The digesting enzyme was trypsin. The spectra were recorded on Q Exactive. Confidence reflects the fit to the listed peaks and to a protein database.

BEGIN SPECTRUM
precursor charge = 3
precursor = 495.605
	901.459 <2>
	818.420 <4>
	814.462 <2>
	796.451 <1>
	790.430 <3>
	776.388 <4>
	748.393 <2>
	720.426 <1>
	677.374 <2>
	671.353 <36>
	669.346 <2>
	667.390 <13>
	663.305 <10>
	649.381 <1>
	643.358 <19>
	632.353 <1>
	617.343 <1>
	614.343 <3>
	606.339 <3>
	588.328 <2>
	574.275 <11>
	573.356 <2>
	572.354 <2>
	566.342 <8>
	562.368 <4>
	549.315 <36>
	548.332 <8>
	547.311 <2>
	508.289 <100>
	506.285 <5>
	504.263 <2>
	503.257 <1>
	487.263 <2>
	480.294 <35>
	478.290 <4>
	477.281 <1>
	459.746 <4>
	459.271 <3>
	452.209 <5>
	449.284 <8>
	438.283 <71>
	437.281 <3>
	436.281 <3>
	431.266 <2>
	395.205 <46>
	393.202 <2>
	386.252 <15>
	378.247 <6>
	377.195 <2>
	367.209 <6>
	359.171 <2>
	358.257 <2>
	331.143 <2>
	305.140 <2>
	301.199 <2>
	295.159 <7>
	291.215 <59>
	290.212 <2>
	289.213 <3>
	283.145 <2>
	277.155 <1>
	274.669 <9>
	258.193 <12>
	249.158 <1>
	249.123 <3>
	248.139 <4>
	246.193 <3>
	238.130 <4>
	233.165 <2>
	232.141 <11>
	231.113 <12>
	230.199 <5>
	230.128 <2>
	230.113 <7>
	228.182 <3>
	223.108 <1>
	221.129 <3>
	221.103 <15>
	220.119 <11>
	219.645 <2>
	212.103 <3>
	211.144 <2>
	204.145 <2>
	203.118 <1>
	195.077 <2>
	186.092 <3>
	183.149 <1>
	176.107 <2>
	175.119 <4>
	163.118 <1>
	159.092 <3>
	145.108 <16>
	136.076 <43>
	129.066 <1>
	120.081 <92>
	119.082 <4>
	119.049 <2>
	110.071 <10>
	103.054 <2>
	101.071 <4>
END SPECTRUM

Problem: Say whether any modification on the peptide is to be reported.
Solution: Yes, as follows: an iTRAQ 4-plex tag on the N-terminus and an iTRAQ 4-plex tag on K9.

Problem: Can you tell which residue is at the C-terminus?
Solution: K, lysine.

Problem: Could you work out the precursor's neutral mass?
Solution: The neutral mass is 1483.793 Da, from (m/z − 1.00728) × 3.

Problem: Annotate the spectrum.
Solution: 291.215 y1 +K(itraq4), 438.283 y2 +F, 219.645 y2++, 566.342 y3 +Q, 667.390 y4 +T, 814.462 y5 +F, 232.141 b1 +(itraq4)-S, 395.205 b2 +Y, 508.289 b3 +L, 671.353 b4 +Y, 818.420 b5 +F, 548.332 y3-H2O, 549.315 y3-NH3, 649.381 y4-H2O, 796.451 y5-H2O, 377.195 b2-H2O, 901.459 b6-H2O, 204.145 a1, 367.209 a2, 480.294 a3, 643.358 a4, 790.430 a5, 212.103 internal TQ-H2O, 221.129 internal FT-CO, 230.113 internal TQ, 231.113 internal FT-H2O, 249.123 internal FT, 249.158 internal YL-CO, 277.155 internal YL, 101.071 immonium Q, 120.081 immonium F, 136.076 immonium Y, 145.108 tag ion

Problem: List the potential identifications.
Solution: (itraq4)-SYLYFTQFK(itraq4) 0.99

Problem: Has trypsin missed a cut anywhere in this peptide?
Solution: It has none.

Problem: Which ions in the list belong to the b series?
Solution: b1, b2, b3, b4 and b5.